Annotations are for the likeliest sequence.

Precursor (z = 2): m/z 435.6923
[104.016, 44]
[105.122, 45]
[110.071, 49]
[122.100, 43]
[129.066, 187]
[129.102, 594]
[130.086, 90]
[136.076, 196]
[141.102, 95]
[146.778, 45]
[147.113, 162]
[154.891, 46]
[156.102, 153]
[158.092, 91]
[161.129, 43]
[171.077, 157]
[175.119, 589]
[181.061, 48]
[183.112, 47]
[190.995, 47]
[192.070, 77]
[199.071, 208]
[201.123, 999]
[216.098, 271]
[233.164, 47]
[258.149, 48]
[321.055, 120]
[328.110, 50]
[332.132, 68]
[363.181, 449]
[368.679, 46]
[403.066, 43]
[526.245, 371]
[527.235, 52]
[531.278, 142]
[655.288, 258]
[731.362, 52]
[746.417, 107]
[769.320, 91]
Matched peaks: y1 175.12, y3 363.18, y4 526.25, b2 216.10, y5 655.29, b2-NH3 199.07, immonium Y 136.08, y1-NH3 158.09
Best match: TNEYGMR
Estimated probability: 99%
Mods: none
Formula: C35H55N11O13S
Calculated monoisotopic mass: 869.3702 Da
Precursor mass error: -0.1 ppm
Neutral mass: 869.370 Da
Residues the ladder does not order: T1-N2, G5-M6

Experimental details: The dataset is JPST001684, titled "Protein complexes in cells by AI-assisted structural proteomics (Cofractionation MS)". The sample was obtained from Bacillus subtilis subsp. subtilis str. 168. The sample: strain: 168. The proteins underwent trypsin digestion. Acquired on Q Exactive.